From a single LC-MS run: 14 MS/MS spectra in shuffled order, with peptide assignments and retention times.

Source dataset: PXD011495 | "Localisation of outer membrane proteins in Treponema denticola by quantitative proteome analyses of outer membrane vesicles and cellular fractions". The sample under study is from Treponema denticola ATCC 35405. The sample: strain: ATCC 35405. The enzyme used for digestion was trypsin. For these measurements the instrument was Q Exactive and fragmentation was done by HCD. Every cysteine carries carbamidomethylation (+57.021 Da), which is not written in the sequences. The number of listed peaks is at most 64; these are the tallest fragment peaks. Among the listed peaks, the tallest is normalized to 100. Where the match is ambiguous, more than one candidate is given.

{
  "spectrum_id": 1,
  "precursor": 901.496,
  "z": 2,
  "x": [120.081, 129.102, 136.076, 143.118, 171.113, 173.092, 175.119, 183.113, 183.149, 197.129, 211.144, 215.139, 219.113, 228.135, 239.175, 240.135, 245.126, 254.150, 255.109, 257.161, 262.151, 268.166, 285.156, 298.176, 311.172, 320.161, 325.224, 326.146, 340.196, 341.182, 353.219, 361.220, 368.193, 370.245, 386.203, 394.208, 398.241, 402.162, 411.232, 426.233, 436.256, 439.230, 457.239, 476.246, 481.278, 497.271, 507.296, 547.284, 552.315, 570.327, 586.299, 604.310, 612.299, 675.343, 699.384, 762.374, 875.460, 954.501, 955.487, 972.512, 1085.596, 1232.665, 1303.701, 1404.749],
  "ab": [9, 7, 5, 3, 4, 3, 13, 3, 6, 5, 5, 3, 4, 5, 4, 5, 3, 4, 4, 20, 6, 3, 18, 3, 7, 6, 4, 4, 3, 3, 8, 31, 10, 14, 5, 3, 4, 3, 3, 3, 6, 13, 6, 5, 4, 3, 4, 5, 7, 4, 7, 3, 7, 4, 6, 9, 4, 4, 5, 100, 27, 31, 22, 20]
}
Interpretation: LGGGLTAFLPLSQADVSR [99%]
Fragment ions: immonium F (120.081); a2 (143.118); b2 (171.113); internal-TA (173.092); y1 (175.119); internal-LP-CO (183.149); internal-LT-H2O (197.129); internal-LP (211.144); internal-LT (215.139); internal-AF (219.113); b3 (228.135); y2-NH3 (245.126); a4 (257.161); y2 (262.151); b4 (285.156); internal-PLS (298.176); internal-TAF (320.161); y3 (361.220); a5 (370.245); b5 (398.241); internal-SQAD (402.162); internal-PLSQ (426.233); y4 (476.246); b6-H2O (481.278); internal-PLSQA (497.271); y5 (547.284); b7-H2O (552.315); b7 (570.327); internal-PLSQAD (612.299); y6 (675.343); b8-H2O (699.384); y7 (762.374); y8 (875.460); y9-H2O (954.501); y9-NH3 (955.487); y9 (972.512); y10 (1085.596); y11 (1232.665); y12 (1303.701); y13 (1404.749)
RT (min): 78.8

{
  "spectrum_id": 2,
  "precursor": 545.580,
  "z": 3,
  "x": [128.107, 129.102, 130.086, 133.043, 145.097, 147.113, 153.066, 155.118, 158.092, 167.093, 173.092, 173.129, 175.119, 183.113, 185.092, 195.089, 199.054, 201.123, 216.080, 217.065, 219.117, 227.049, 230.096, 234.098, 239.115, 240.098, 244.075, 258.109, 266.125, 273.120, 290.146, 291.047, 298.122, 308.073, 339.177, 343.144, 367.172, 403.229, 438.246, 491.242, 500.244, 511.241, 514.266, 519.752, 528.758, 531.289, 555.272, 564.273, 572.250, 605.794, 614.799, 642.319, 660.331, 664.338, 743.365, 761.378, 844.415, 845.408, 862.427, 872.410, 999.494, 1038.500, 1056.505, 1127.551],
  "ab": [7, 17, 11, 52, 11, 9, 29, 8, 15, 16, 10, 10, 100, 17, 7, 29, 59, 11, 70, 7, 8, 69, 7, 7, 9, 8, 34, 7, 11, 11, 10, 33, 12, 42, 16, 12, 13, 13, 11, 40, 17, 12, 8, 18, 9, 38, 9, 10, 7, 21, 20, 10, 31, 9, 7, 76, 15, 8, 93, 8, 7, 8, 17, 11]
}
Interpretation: CM(+15.99)VTAGHTTEQLDR [99%]
Fragment ions: a1 (133.043); internal-TA-CO (145.097); y1-NH3 (158.092); internal-GH-CO (167.093); internal-TA (173.092); internal-VT-CO (173.129); y1 (175.119); internal-VT-H2O (183.113); internal-GH (195.089); internal-VT (201.123); internal-HT (239.115); internal-EQ-H2O (240.098); b2-CH4SO (244.075); internal-EQ (258.109); internal-AGH (266.125); y2-NH3 (273.120); y2 (290.146); b2 (308.073); b3-CH4SO (343.144); internal-TAGH (367.172); y3 (403.229); y8-H2O(2+) (491.242); y8(2+) (500.244); y4-NH3 (514.266); y9-H2O(2+) (519.752); y9(2+) (528.758); y4 (531.289); y10-H2O(2+) (555.272); y10(2+) (564.273); b6-CH4SO (572.250); y11-H2O(2+) (605.794); y11(2+) (614.799); y5-H2O (642.319); y5 (660.331); y12(2+) (664.338); y6-H2O (743.365); y6 (761.378); y7-H2O (844.415); y7-NH3 (845.408); y7 (862.427); y8 (999.494); y9-H2O (1038.500); y9 (1056.505); y10 (1127.551)
RT (min): 34.2

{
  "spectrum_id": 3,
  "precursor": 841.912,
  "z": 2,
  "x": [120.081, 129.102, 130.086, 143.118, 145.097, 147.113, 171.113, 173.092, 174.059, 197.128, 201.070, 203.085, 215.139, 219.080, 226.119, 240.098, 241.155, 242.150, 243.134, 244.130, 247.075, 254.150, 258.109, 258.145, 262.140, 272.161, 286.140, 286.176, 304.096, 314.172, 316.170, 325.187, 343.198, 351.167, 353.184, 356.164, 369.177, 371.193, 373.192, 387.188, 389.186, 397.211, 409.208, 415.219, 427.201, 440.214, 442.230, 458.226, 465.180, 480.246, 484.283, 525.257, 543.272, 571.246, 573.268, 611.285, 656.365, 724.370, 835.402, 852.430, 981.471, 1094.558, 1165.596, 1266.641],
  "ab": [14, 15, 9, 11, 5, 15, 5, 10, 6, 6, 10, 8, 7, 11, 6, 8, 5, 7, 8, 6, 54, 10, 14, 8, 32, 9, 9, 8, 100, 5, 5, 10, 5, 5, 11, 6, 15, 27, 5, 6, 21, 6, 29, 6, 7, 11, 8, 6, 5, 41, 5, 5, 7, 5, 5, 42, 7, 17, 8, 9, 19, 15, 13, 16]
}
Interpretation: MDGLTALEQIMAFDK [99%]
Fragment ions: immonium F (120.081); y1-H2O (129.102); y1-NH3 (130.086); internal-GL-CO (143.118); internal-TA-CO (145.097); y1 (147.113); internal-GL (171.113); internal-TA (173.092); internal-LT-H2O (197.128); internal-MA (203.085); internal-LT (215.139); a2 (219.080); internal-EQ-H2O (240.098); internal-QI (242.150); internal-LE (243.134); y2-H2O (244.130); b2 (247.075); internal-GLT-H2O (254.150); internal-EQ (258.109); y2 (262.140); internal-GLT (272.161); internal-DGL (286.140); internal-LTA (286.176); b3 (304.096); internal-ALE (314.172); internal-IMA (316.170); internal-GLTA (343.198); internal-LEQ-H2O (353.184); internal-LEQ (371.193); internal-QIM (373.192); internal-DGLT (387.188); y3 (409.208); internal-TALE (415.219); internal-ALEQ (442.230); internal-MAFD (465.180); y4 (480.246); y5 (611.285); y6 (724.370); y7-NH3 (835.402); y7 (852.430); y8 (981.471); y9 (1094.558); y10 (1165.596); y11 (1266.641)
RT (min): 81.5

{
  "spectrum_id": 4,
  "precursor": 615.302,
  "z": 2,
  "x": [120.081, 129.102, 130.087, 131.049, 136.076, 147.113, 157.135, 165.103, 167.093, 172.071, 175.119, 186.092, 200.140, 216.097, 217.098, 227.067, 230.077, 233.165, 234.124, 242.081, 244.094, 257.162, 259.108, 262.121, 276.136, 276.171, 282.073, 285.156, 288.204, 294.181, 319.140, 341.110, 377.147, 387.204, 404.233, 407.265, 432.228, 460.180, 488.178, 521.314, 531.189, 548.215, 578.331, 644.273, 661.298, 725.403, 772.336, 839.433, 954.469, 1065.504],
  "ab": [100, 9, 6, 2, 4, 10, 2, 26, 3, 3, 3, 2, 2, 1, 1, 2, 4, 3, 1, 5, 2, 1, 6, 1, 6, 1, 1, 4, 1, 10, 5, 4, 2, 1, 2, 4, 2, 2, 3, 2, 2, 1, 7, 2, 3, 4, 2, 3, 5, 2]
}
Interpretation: FQDNFGNLFK [99%]
Fragment ions: immonium F (120.081); y1-H2O (129.102); y1-NH3 (130.087); y1 (147.113); internal-GN (172.071); internal-QD-CO (216.097); internal-DN (230.077); internal-NF-CO (234.124); internal-QD (244.094); b2-NH3 (259.108); internal-NF (262.121); b2 (276.136); y2-H2O (276.171); internal-GNL (285.156); y2 (294.181); internal-NFG (319.140); internal-DNF (377.147); y3 (407.265); internal-FGNL (432.228); b4-NH3 (488.178); y4 (521.314); y5 (578.331); y6 (725.403); y7 (839.433); y8 (954.469); y9-NH3 (1065.504)
RT (min): 74.0

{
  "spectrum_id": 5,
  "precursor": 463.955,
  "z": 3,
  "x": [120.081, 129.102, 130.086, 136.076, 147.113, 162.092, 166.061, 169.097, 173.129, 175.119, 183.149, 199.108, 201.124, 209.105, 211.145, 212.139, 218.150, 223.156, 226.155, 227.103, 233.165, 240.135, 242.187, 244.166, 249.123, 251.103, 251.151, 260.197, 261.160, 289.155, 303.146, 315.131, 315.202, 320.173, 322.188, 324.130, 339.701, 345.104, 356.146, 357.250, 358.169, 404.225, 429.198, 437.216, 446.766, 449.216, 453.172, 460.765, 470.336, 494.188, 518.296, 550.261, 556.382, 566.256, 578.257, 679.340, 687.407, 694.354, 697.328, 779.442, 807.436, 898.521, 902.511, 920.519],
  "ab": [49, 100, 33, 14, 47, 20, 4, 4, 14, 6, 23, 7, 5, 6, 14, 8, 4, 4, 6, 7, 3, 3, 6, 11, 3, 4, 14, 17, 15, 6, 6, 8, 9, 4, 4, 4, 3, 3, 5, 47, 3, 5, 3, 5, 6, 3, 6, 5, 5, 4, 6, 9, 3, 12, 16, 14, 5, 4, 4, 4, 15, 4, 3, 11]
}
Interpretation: LKLHADEIIPLK [99%]
Fragment ions: y1-H2O (129.102); y1-NH3 (130.086); y1 (147.113); b2 (242.187); y2 (260.197); internal-LHA (322.188); internal-HAD (324.130); b6(2+) (339.701); y3 (357.250); b7(2+) (404.225); internal-ADEI (429.198); internal-LHAD (437.216); internal-HADE (453.172); b8(2+) (460.765); y4 (470.336); y9(2+) (518.296); a7 (779.442); b7 (807.436); y8 (898.521); b8-H2O (902.511); b8 (920.519)
RT (min): 60.2

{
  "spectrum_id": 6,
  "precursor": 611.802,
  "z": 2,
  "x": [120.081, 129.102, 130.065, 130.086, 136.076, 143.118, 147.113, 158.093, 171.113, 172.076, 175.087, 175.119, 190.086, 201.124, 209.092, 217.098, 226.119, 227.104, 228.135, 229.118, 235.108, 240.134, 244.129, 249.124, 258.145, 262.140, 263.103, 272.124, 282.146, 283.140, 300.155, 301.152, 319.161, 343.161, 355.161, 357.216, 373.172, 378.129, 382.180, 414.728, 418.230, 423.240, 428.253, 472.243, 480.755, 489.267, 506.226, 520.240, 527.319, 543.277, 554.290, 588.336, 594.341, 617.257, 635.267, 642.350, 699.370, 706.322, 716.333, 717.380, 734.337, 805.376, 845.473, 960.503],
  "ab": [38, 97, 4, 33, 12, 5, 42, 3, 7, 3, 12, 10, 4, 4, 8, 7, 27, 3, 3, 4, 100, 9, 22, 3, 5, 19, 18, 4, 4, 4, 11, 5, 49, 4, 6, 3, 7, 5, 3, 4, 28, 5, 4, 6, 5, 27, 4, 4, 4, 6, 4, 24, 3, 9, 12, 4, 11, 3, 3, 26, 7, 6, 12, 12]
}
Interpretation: DFDKEVAVGDK [99%]
Fragment ions: immonium F (120.081); y1-H2O (129.102); y1-NH3 (130.086); internal-VA-CO (143.118); y1 (147.113); internal-VA (171.113); internal-EV-CO (201.124); internal-AVG (228.135); internal-EV (229.118); a2 (235.108); internal-KE-H2O (240.134); y2-H2O (244.129); internal-KE (258.145); y2 (262.140); b2 (263.103); internal-VGD (272.124); internal-EVA-H2O (282.146); internal-EVA (300.155); y3-H2O (301.152); y3 (319.161); internal-AVGD (343.161); internal-DKE-H2O (355.161); internal-KEV (357.216); internal-DKE (373.172); b3 (378.129); y8-NH3(2+) (414.728); y4 (418.230); y8(2+) (423.240); internal-KEVA (428.253); y5-NH3 (472.243); y9(2+) (480.755); y5 (489.267); b4 (506.226); internal-FDKE (520.240); y10(2+) (554.290); y6 (588.336); b5-H2O (617.257); b5 (635.267); y7-H2O (699.370); b6-H2O (716.333); y7 (717.380); b6 (734.337); b7 (805.376); y8 (845.473); y9 (960.503)
RT (min): 36.5

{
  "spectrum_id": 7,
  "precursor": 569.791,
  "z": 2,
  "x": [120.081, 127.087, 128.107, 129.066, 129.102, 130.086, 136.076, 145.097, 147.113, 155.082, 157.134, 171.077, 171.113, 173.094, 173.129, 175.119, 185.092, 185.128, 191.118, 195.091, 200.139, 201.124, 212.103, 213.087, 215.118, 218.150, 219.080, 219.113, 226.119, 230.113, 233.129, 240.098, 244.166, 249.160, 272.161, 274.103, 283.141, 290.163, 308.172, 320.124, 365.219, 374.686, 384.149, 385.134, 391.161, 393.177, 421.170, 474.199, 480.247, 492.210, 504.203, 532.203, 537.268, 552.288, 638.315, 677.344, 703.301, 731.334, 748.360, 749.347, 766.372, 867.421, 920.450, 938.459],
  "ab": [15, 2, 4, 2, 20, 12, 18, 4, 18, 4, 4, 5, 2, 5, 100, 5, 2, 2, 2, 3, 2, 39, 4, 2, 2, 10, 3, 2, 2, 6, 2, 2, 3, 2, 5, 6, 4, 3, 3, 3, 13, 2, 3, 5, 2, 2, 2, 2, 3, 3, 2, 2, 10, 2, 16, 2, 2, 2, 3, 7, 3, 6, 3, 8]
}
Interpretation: SLATQTGDFAK [99%]
Fragment ions: immonium F (120.081); y1-H2O (129.102); y1-NH3 (130.086); y1 (147.113); internal-LA-CO (157.134); a2 (173.129); internal-LA (185.128); internal-FA-CO (191.118); y2-H2O (200.139); b2 (201.124); internal-TQ-H2O (212.103); y2 (218.150); internal-FA (219.113); internal-TQ (230.113); a3 (244.166); b3 (272.161); internal-TGD (274.103); internal-GDF (320.124); y3 (365.219); y7-H2O(2+) (374.686); internal-GDFA (391.161); internal-TGDF (421.170); y4 (480.247); y5 (537.268); y6 (638.315); y7-H2O (748.360); y7-NH3 (749.347); y7 (766.372); y8 (867.421); y9-H2O (920.450); y9 (938.459)
RT (min): 39.7

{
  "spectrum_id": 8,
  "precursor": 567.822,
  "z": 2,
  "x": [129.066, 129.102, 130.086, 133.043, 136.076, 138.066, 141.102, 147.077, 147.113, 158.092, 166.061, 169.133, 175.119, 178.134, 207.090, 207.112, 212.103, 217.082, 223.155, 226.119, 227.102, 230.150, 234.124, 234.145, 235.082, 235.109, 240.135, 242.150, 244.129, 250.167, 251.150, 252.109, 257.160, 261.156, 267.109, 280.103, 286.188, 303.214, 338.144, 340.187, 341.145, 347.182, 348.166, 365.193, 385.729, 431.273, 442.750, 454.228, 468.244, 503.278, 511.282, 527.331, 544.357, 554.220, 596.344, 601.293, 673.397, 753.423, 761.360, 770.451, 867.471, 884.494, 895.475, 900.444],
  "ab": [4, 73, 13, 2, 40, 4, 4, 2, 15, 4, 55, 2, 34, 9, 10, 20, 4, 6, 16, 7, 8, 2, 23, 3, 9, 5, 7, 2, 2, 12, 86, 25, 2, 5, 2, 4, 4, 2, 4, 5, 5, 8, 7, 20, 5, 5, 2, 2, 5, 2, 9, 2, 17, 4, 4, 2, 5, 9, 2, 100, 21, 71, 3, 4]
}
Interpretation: IHNPELQKR [99%]
Fragment ions: y1-NH3 (158.092); y1 (175.119); internal-NP (212.103); a2 (223.155); internal-PE (227.102); internal-LQ (242.150); b2 (251.150); internal-HN (252.109); internal-QK (257.160); y2-NH3 (286.188); y2 (303.214); internal-PEL (340.187); internal-NPE (341.145); b3-H2O (347.182); b3-NH3 (348.166); b3 (365.193); y6(2+) (385.729); y3 (431.273); y7(2+) (442.750); internal-NPEL (454.228); internal-PELQ (468.244); y8(2+) (511.282); y4-NH3 (527.331); y4 (544.357); internal-PELQK (596.344); y5 (673.397); y6-NH3 (753.423); y6 (770.451); y7-NH3 (867.471); y7 (884.494)
RT (min): 22.8

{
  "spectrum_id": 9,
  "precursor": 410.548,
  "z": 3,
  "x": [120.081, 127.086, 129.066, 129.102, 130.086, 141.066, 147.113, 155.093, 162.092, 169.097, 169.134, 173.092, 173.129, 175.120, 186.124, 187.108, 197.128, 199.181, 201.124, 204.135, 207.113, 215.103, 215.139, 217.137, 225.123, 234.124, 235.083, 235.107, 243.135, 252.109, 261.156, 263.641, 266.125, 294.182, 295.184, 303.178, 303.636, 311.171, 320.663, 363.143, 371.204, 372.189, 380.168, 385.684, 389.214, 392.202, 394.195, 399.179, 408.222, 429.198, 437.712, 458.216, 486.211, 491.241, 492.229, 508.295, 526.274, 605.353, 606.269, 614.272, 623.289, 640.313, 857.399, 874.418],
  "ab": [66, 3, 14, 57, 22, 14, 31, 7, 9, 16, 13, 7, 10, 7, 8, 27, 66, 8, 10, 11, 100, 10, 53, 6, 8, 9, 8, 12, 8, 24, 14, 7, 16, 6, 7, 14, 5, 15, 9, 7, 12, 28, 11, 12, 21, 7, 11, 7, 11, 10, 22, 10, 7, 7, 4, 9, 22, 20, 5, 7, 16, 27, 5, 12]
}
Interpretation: ELISFNHQGGK [99%]
Fragment ions: immonium F (120.081); y1-H2O (129.102); y1-NH3 (130.086); y1 (147.113); internal-IS-CO (173.129); y2-H2O (186.124); y2-NH3 (187.108); internal-IS (201.124); y2 (204.135); internal-SF-CO (207.113); a2 (215.139); b2-H2O (225.123); internal-SF (235.107); b2 (243.135); internal-NH (252.109); y3 (261.156); y5(2+) (263.641); internal-HQ (266.125); y6(2+) (320.663); y4-H2O (371.204); y4-NH3 (372.189); internal-NHQ (380.168); y7-NH3(2+) (385.684); y4 (389.214); y7(2+) (394.195); internal-FNH (399.179); y8-NH3(2+) (429.198); y8(2+) (437.712); internal-SFNH (486.211); y5 (526.274); y6-NH3 (623.289); y6 (640.313); y8-NH3 (857.399); y8 (874.418)
RT (min): 40.5

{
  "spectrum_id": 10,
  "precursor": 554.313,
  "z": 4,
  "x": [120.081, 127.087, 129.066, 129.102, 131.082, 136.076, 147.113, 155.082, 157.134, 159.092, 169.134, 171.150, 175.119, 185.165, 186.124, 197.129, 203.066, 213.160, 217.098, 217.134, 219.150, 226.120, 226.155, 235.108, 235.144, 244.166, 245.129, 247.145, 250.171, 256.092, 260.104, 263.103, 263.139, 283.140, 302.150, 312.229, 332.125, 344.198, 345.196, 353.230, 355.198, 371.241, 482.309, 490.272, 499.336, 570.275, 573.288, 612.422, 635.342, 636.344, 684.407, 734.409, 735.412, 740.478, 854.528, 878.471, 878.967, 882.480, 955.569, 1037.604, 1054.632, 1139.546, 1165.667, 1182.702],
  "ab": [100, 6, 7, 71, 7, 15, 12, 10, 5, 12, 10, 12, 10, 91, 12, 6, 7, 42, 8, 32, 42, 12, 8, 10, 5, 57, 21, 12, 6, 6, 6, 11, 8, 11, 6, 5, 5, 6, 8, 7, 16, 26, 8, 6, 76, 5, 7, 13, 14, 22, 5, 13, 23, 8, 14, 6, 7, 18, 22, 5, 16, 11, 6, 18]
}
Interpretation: LVVFDSADGKQVTNQLPVRK [99%]
Fragment ions: immonium F (120.081); y1-H2O (129.102); y1 (147.113); internal-PV-CO (169.134); a2 (185.165); internal-GK (186.124); internal-PV (197.129); internal-DS (203.066); b2 (213.160); internal-VF-CO (219.150); internal-FD-CO (235.108); internal-VF (247.145); y4(2+) (250.171); internal-FD (263.103); b3 (312.229); internal-PVR (353.230); y4-NH3 (482.309); y4 (499.336); y5 (612.422); y12(2+) (684.407); y6 (740.478); y7 (854.528); y16(2+) (878.471); y16(2+) M+1 (878.967); y8 (955.569); y9-NH3 (1037.604); y9 (1054.632); y10-NH3 (1165.667); y10 (1182.702)
RT (min): 57.2

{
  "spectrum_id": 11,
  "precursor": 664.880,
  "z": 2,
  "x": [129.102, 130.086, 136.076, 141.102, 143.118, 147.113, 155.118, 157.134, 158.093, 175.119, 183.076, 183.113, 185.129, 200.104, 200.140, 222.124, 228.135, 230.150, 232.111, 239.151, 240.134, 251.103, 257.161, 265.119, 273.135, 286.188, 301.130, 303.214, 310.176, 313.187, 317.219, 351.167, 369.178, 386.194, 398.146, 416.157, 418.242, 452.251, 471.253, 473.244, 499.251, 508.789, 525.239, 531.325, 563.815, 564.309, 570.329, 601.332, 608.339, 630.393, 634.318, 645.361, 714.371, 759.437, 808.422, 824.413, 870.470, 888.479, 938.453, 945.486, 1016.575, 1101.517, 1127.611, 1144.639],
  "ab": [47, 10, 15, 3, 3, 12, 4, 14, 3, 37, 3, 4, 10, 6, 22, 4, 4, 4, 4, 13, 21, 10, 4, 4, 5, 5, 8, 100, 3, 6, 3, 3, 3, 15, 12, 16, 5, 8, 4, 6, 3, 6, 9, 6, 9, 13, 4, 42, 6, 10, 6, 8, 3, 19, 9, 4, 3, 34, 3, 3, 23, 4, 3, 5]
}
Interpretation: LAQKEEVLDKR [99%]
Fragment ions: a2 (157.134); y1-NH3 (158.093); y1 (175.119); b2 (185.129); internal-AQ (200.104); internal-QK (257.161); y2-NH3 (286.188); y2 (303.214); b3 (313.187); y3 (418.242); y8(2+) (508.789); y4 (531.325); y9-H2O(2+) (563.815); y9-NH3(2+) (564.309); b5 (570.329); y10(2+) (608.339); y5 (630.393); y6 (759.437); y7-H2O (870.470); y7 (888.479); y8 (1016.575); y9-NH3 (1127.611); y9 (1144.639)
RT (min): 25.6

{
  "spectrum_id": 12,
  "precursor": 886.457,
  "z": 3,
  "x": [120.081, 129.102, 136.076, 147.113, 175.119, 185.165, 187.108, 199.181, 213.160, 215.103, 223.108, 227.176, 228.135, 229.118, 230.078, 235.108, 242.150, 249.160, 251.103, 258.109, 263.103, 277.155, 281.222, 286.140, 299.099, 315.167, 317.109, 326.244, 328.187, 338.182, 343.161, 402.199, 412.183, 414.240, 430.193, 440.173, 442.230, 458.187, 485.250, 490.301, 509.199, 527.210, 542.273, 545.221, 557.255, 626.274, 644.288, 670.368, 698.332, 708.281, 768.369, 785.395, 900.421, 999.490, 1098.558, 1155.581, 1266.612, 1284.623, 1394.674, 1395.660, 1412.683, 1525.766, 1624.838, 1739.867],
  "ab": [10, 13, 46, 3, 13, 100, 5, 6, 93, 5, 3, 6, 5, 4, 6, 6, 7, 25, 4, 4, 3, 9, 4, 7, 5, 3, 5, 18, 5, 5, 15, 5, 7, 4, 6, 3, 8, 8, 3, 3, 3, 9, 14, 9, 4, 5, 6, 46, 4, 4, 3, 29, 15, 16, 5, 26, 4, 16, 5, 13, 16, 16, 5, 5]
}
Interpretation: VILYSDGGLDVIQEGVVDDKGFYR [99%]
Fragment ions: immonium F (120.081); immonium Y (136.076); y1 (175.119); a2 (185.165); internal-DV-CO (187.108); internal-IL-CO (199.181); b2 (213.160); internal-DV (215.103); internal-YS-CO (223.108); internal-IL (227.176); internal-GGL (228.135); internal-LD (229.118); internal-DGG (230.078); internal-IQ (242.150); internal-LY-CO (249.160); internal-YS (251.103); internal-QE (258.109); internal-LY (277.155); internal-GLD (286.140); internal-SDGG (317.109); b3 (326.244); internal-LDV (328.187); y2 (338.182); internal-DGGL (343.161); y3 (485.250); y4 (542.273); y5 (670.368); y12-NH3(2+) (698.332); y6-NH3 (768.369); y6 (785.395); y7 (900.421); y8 (999.490); y9 (1098.558); y10 (1155.581); y11-H2O (1266.612); y11 (1284.623); y12-H2O (1394.674); y12-NH3 (1395.660); y12 (1412.683); y13 (1525.766); y14 (1624.838); y15 (1739.867)
RT (min): 76.8

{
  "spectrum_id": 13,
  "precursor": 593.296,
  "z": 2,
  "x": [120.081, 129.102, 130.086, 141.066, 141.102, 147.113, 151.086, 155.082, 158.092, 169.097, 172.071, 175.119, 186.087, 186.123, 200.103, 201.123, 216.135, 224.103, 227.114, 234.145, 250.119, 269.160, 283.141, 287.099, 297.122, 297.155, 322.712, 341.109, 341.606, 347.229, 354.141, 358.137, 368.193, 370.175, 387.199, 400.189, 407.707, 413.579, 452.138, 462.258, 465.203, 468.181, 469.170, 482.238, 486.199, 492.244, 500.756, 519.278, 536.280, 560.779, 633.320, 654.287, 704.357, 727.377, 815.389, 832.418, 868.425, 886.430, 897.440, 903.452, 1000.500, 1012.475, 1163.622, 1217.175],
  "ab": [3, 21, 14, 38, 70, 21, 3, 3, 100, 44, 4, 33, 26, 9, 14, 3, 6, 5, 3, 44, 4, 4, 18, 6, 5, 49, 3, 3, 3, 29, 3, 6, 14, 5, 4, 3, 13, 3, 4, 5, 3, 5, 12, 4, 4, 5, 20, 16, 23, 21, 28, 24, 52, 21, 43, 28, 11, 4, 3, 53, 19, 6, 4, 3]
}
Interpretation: NAPAQANGDLSK [99%]
Fragment ions: y1-H2O (129.102); y1-NH3 (130.086); internal-AP-CO (141.102); y1 (147.113); a2 (158.092); internal-AP (169.097); internal-NG (172.071); b2 (186.087); internal-AQ (200.103); internal-LS (201.123); y2-H2O (216.135); y2 (234.145); b3 (283.141); internal-NGD (287.099); internal-PAQ (297.155); y3 (347.229); internal-ANGD (358.137); internal-APAQ (368.193); y8-H2O(2+) (407.707); y4 (462.258); b5 (482.238); y10-NH3(2+) (492.244); y10(2+) (500.756); y5 (519.278); y11(2+) (536.280); y6 (633.320); y7 (704.357); y8-NH3 (815.389); y8 (832.418); y9-NH3 (886.430); y9 (903.452); y10 (1000.500)
RT (min): 22.7

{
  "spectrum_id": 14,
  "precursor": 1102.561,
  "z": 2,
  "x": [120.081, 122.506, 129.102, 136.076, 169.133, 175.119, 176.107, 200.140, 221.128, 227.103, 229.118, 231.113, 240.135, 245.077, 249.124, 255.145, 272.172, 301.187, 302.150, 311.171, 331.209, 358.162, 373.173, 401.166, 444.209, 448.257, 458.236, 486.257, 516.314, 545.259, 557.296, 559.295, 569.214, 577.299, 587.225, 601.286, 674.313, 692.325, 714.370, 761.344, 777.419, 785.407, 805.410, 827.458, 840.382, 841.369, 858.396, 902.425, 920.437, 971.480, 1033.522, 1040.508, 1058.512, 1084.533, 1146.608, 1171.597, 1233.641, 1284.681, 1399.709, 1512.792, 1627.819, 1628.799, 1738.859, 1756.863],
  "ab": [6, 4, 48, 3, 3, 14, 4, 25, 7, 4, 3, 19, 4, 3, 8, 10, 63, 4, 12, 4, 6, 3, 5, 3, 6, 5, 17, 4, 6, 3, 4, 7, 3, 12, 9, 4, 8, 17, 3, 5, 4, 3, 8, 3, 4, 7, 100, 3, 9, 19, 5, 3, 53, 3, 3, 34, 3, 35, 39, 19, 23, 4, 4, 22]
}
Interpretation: FTAKEDIDLLSIPSSEGEPR [99%]
Fragment ions: immonium F (120.081); y1 (175.119); internal-AK (200.140); a2 (221.128); internal-EP (227.103); internal-DI (229.118); b2-H2O (231.113); internal-ED (245.077); b2 (249.124); y2-NH3 (255.145); y2 (272.172); internal-TAK (301.187); b3-H2O (302.150); internal-EDI (358.162); internal-KED (373.173); internal-PSSE (401.166); internal-AKED (444.209); b4 (448.257); y4 (458.236); internal-KEDI (486.257); b5 (577.299); y6 (674.313); b6 (692.325); y7 (761.344); a7 (777.419); b7 (805.410); y8-H2O (840.382); y8-NH3 (841.369); y8 (858.396); b8-H2O (902.425); b8 (920.437); y9 (971.480); b9 (1033.522); y10-H2O (1040.508); y10 (1058.512); b10 (1146.608); y11 (1171.597); b11 (1233.641); y12 (1284.681); y13 (1399.709); y14 (1512.792); y15 (1627.819); y16-H2O (1738.859); y16 (1756.863)
RT (min): 72.2